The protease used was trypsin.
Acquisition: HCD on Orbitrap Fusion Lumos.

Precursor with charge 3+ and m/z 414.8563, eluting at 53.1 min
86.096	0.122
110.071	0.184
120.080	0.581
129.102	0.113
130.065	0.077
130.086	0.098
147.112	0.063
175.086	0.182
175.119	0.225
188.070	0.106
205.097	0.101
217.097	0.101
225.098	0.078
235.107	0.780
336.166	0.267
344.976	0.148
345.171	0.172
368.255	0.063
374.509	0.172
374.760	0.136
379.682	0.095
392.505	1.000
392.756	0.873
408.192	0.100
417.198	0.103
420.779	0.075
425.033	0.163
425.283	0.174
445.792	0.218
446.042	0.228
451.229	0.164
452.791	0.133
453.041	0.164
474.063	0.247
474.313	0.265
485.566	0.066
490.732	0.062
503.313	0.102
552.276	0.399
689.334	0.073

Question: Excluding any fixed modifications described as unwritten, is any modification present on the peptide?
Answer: No.

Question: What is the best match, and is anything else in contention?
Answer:
1. DFFGSHTFER (99%)

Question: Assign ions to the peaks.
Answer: 110.071 (imm(H)), 120.080 (imm(F)), 175.119 (y1), 235.107 (a2), 336.166 (y5-18^2), 345.171 (y5^2), 379.682 (y6-18^2), 408.192 (y7-18^2), 417.198 (y7^2), 451.229 (y3), 490.732 (y8^2), 552.276 (y4), 689.334 (y5)